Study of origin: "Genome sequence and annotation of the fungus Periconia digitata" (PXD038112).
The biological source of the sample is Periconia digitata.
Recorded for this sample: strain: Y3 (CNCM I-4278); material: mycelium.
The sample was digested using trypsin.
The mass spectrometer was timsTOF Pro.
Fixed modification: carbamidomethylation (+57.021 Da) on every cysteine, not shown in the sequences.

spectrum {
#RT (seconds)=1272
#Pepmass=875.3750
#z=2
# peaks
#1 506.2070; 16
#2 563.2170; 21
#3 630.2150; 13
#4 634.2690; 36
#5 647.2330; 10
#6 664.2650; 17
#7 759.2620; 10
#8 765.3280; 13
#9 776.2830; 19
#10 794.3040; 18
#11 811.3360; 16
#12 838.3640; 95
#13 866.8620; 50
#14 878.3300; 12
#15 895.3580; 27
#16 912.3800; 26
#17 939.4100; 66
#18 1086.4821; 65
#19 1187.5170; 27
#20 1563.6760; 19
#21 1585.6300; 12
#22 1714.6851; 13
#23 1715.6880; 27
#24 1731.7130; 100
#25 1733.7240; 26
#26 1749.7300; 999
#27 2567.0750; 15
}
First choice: YGNNNTFTGFQDSER
Probability correct: 90%
Elemental formula: C74H104N22O28
Theoretical neutral mass: 1748.7390 Da
Mass error: -2.1 ppm
Matched intensity: 84%
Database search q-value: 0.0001
Protein: Endonuclease/exonuclease/phosphatase domain-containing protein (PDIGIT_LOCUS8048, A0A9W4UEJ0)
Protein positions: 241-255
Species: Periconia digitata
Interpreted peaks:
m/z 634.2690: y5
m/z 838.3640: y7
m/z 939.4100: y8
m/z 1086.4821: y9
m/z 1187.5170: y10
m/z 765.3280: y13 2+
m/z 563.2170: b5
m/z 664.2650: b6
m/z 811.3360: b7
m/z 912.3800: b8
m/z 647.2330: b6-NH3
m/z 794.3040: b7-NH3
m/z 895.3580: b8-NH3
m/z 866.8620: parent-NH3 2+
m/z 1749.7300: parent